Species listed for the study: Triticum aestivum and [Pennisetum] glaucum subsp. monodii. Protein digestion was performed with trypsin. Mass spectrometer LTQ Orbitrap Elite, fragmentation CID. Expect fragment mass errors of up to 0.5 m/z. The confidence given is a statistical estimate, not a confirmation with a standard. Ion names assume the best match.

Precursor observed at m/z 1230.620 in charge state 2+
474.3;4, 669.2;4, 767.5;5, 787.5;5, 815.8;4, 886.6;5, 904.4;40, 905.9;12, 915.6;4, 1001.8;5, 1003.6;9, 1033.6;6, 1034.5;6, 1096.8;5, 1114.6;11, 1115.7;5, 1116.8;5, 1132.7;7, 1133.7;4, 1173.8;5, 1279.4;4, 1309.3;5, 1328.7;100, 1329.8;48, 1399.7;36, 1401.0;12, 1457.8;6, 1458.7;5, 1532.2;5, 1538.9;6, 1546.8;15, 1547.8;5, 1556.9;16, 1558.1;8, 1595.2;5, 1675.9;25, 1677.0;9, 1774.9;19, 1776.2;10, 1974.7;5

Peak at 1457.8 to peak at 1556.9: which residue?
They sit 99.1 apart, and that matches valine (V) (residue mass 99.1).

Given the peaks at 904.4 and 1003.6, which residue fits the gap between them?
Spacing 99.2 -> valine (V), residue mass 99.1.

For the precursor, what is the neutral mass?
The m/z less the proton mass (1.00728), all multiplied by 2, is 2459.225 Da.

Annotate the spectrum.
| m/z | ion |
|---|---|
| 474.3 | y(4) |
| 904.4 | y(8) |
| 1003.6 | y(9) +V |
| 1328.7 | y(12) +PDI |
| 1399.7 | y(13) +A |
| 1546.8 | y(14) +F |
| 1675.9 | y(15) +E |
| 1774.9 | y(16) +V |
| 1132.7 | b(11) |
| 1457.8 | b(14) +PDI |
| 1556.9 | b(15) +V |
| 767.5 | b(8)-H2O |
| 1114.6 | b(11)-H2O |
| 1538.9 | b(15)-H2O |
| 886.6 | a(9) |
| 1033.6 | a(10) |
| 1115.7 | b(11)-H2O M+1 |
| 1133.7 | b(11) M+1 |
| 1329.8 | y(12) M+1 |
| 1458.7 | b(14) M+1 |
| 1547.8 | y(14) M+1 |
| 1558.1 | b(15) M+1 |
| 1677.0 | y(15) M+1 |

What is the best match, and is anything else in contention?
LGSEVTVVEFAPDIVPSMDGEIR (prob. 99%)

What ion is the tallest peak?
The peak at m/z 1328.7 is the ion y(12), which here means the last 12 residues (PDIVPSMDGEIR), charge 1+.

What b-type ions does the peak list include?
b11, b14 and b15.